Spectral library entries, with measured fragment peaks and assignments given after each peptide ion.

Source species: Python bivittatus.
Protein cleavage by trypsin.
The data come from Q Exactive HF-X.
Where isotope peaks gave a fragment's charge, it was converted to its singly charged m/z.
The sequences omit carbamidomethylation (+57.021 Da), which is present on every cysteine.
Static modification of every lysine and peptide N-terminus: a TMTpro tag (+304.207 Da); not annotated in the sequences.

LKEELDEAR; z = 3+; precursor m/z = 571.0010
[110.072, 147]
[112.087, 102] "immonium R-NH3"
[114.067, 83]
[115.087, 48]
[116.071, 89]
[136.076, 152]
[158.092, 205] "y1-NH3"
[175.119, 622] "y1"
[209.535, 76]
[229.130, 107] "y2-NH3"
[230.170, 157]
[233.180, 100]
[246.156, 937] "y2"
[305.214, 153] "cleaved tag"
[323.225, 66]
[340.162, 48]
[357.188, 79] "y3-H2O"
[375.199, 880] "y3"
[388.288, 56]
[390.304, 58] "a1"
[418.299, 145] "b1"
[419.257, 72]
[442.273, 65]
[451.320, 87]
[490.226, 76] "y4"
[490.294, 96]
[490.325, 63] "b3++"
[603.310, 197] "y5"
[732.353, 190] "y6"
[850.602, 55] "b2"
[861.395, 114] "y7"
[1108.686, 179] "b4"
[1133.561, 76]
[1137.578, 45]
[1176.658, 150]
[1179.671, 46]
[1181.679, 144]
[1247.649, 56]
[1293.695, 71] "y8"
[1300.654, 47]
[1317.678, 132]
[1323.697, 52]
[1325.699, 96]
[1336.797, 273] "b6"
[1372.691, 310]
[1378.710, 169]
[1383.730, 167]
[1388.716, 222]
[1390.714, 801]
[1394.737, 137]
[1396.736, 373]
[1398.746, 163]
[1400.756, 490]
[1402.754, 231]
[1418.710, 206]
[1423.729, 90]
[1428.745, 133]
[1465.840, 76] "b7"
[1478.812, 49]
[1532.825, 127]
[1537.843, 80]
[1549.850, 736]
[1554.866, 999]
[1710.989, 392] "p"
Estimated probability: 99%

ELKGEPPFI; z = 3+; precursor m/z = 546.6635
[110.072, 32]
[116.071, 14]
[120.081, 96] "immonium F"
[136.076, 48]
[167.118, 13] "internal PP-CO"
[170.045, 27]
[175.119, 13]
[187.071, 47] "internal GE"
[188.648, 18]
[194.648, 14]
[195.113, 29] "internal PP"
[217.134, 85] "internal PF-CO"
[227.103, 16] "internal EP"
[230.170, 56]
[232.177, 11]
[233.180, 22]
[245.128, 78] "internal PF"
[279.170, 52] "y2"
[305.214, 87] "cleaved tag"
[314.186, 33]
[323.225, 31]
[342.181, 46] "internal PPF"
[360.192, 47]
[362.236, 23]
[376.223, 98] "y3"
[388.288, 33]
[390.303, 53]
[404.283, 29]
[406.262, 13] "a1"
[418.298, 209]
[421.310, 16]
[433.310, 23]
[434.257, 129] "b1"
[451.320, 34]
[461.304, 35]
[473.276, 268] "y4"
[481.320, 23] "b3-H2O++"
[481.821, 25] "b3-H2O++ isotope"
[490.325, 127] "b3++"
[503.351, 12]
[518.326, 44]
[530.326, 53]
[619.373, 20] "internal KGE"
[704.463, 28]
[754.446, 11]
[819.505, 14]
[824.522, 17]
[876.530, 12]
[881.544, 20]
[932.563, 14]
[951.649, 18] "a3"
[977.576, 62]
[980.646, 165]
[981.591, 19]
[982.590, 51]
[1005.571, 85]
[1010.588, 171]
[1036.670, 304] "b4"
[1074.694, 37]
[1137.713, 250] "a5"
[1147.695, 37] "b5-H2O"
[1165.707, 999] "b5"
[1262.756, 85] "b6"
[1479.892, 24]
Estimated probability: 99%

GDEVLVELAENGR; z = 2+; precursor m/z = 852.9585
[110.072, 27]
[112.087, 12] "immonium R-NH3"
[120.081, 30]
[124.087, 15]
[136.076, 13]
[158.092, 13] "y1-NH3"
[159.092, 16]
[175.119, 44] "y1"
[179.170, 11]
[230.170, 62]
[232.140, 14] "y2"
[232.177, 15]
[233.180, 30]
[288.203, 29]
[305.214, 42] "cleaved tag"
[323.225, 53]
[329.157, 17] "y3-NH3"
[346.183, 62] "y3"
[362.236, 15] "b1"
[388.288, 21]
[399.167, 11]
[409.732, 14]
[418.298, 15]
[451.320, 52]
[465.245, 15]
[475.226, 11] "y4"
[477.263, 61] "b2"
[522.357, 24]
[533.326, 11]
[546.263, 15] "y5"
[596.247, 18]
[606.305, 39] "b3"
[659.347, 71] "y6"
[677.379, 12] "a4"
[705.374, 61] "b4"
[788.390, 32] "y7"
[807.458, 11]
[818.458, 77] "b5"
[887.459, 32] "y8"
[917.527, 65] "b6"
[1000.542, 34] "y9"
[1015.552, 26]
[1046.569, 57] "b7"
[1099.611, 40] "y10"
[1159.655, 18] "b8"
[1210.642, 14] "y11-H2O"
[1228.653, 101] "y11"
[1230.689, 12] "b9"
[1343.679, 18] "y12"
[1359.735, 11] "b10"
[1400.705, 21]
[1472.736, 18]
[1475.746, 28]
[1526.747, 42]
[1531.765, 100]
[1543.771, 300]
[1549.790, 591]
[1575.781, 63]
[1686.896, 27]
[1704.909, 999] "p"
Estimated probability: 99%

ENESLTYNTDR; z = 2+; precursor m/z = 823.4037
[112.087, 15] "immonium R-NH3"
[136.076, 29] "immonium Y"
[158.092, 20] "y1-NH3"
[175.119, 215] "y1"
[230.170, 38]
[233.180, 20]
[273.119, 14] "y2-NH3"
[290.146, 10] "y2"
[305.214, 15] "cleaved tag"
[374.166, 11] "y3-NH3"
[391.193, 14] "y3"
[406.262, 15] "a1"
[434.257, 51] "b1"
[480.751, 11]
[488.210, 27] "y4-NH3"
[505.236, 18] "y4"
[548.301, 21] "b2"
[668.300, 21] "y5"
[677.342, 40] "b3"
[746.364, 14] "b4-H2O"
[764.374, 49] "b4"
[769.347, 28] "y6"
[814.397, 28] "p-H2O++"
[849.463, 12] "a5"
[859.446, 12] "b5-H2O"
[877.458, 49] "b5"
[882.430, 21] "y7"
[960.495, 28] "b6-H2O"
[969.462, 81] "y8"
[978.507, 41] "b6"
[1098.506, 24] "y9"
[1123.558, 12] "b7-H2O"
[1141.568, 12] "b7"
[1195.522, 18] "y10-NH3"
[1212.549, 90] "y10"
[1255.611, 15] "b8"
[1310.547, 25]
[1315.565, 33]
[1341.592, 18]
[1398.611, 14]
[1413.626, 27]
[1416.637, 36]
[1425.624, 12]
[1427.636, 19]
[1441.638, 34]
[1445.648, 28]
[1453.643, 19]
[1467.639, 108]
[1470.651, 24]
[1471.671, 44]
[1472.657, 92]
[1484.661, 493]
[1488.830, 42]
[1489.677, 742]
[1513.660, 90]
[1601.770, 36]
[1628.775, 47]
[1645.797, 999] "p"
[1645.964, 65]
Estimated probability: 99%

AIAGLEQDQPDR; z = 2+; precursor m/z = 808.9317
[110.072, 29]
[112.087, 16] "immonium R-NH3"
[136.076, 15]
[158.092, 17] "y1-NH3"
[175.119, 230] "y1"
[230.170, 84]
[232.177, 24]
[233.180, 48]
[255.110, 14]
[272.137, 15] "y2-H2O"
[273.119, 15] "y2-NH3"
[303.178, 15]
[305.214, 77] "cleaved tag"
[323.225, 60]
[348.257, 49] "a1"
[355.174, 16]
[370.172, 68] "y3-NH3"
[376.251, 165] "b1"
[387.199, 56] "y3"
[388.288, 23]
[451.320, 52]
[461.340, 16] "a2"
[489.336, 94] "b2"
[497.247, 52] "y4-H2O"
[498.230, 64] "y4-NH3"
[515.257, 336] "y4"
[548.373, 13]
[560.372, 57] "b3"
[583.286, 13]
[617.395, 46] "b4"
[630.285, 14] "y5"
[702.483, 13] "a5"
[730.478, 46] "b5"
[758.342, 46] "y6"
[859.521, 53] "b6"
[887.383, 17] "y7"
[957.482, 37]
[987.578, 17] "b7"
[1000.474, 16] "y8"
[1021.478, 18]
[1057.490, 62] "y9"
[1102.607, 129] "b8"
[1128.528, 102] "y10"
[1230.666, 42] "b9"
[1241.612, 90] "y11"
[1281.603, 25]
[1286.619, 33]
[1312.647, 32]
[1384.687, 36]
[1387.692, 32]
[1402.732, 19]
[1404.811, 62]
[1418.755, 13]
[1438.693, 67]
[1442.731, 25]
[1443.718, 31]
[1456.721, 677]
[1459.732, 580]
[1484.718, 29]
[1487.722, 39]
[1503.778, 19]
[1531.776, 25]
[1553.850, 39]
[1616.854, 999] "p"
Estimated probability: 99%

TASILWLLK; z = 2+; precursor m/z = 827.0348
[110.072, 183]
[112.112, 30]
[120.081, 145]
[136.076, 63]
[141.102, 36]
[159.092, 53] "immonium W"
[169.097, 57]
[169.134, 80]
[175.119, 87]
[197.129, 54]
[211.144, 39]
[230.170, 239]
[232.177, 50]
[233.180, 91]
[241.155, 274]
[269.150, 673]
[300.171, 30] "internal LW"
[300.462, 30]
[305.215, 188] "cleaved tag"
[316.166, 42]
[323.225, 123]
[362.236, 30]
[382.234, 173]
[388.288, 93]
[406.262, 157] "b1"
[418.298, 61]
[430.210, 43]
[451.320, 522] "y1"
[477.299, 108] "b2"
[529.278, 73]
[546.321, 29] "b3-H2O"
[564.332, 251] "b3"
[564.404, 338] "y2"
[580.362, 29]
[622.386, 96]
[649.421, 77] "a4"
[659.405, 87] "b4-H2O"
[677.416, 364] "b4"
[677.487, 217] "y3"
[693.422, 73]
[790.500, 572] "b5"
[830.482, 33]
[848.411, 30]
[863.567, 273] "y4"
[885.972, 35]
[948.583, 84] "a6"
[976.578, 297] "b6"
[976.651, 170] "y5"
[1021.555, 43]
[1031.553, 52]
[1089.661, 271] "b7"
[1145.597, 51]
[1176.766, 64] "y7"
[1202.747, 130] "b8"
[1208.714, 43]
[1247.809, 56] "y8"
[1258.678, 71]
[1348.848, 48]
[1423.901, 33]
[1491.925, 299]
[1496.940, 620]
[1635.051, 55]
[1653.061, 999] "p"
[1787.952, 94]
Estimated probability: 99%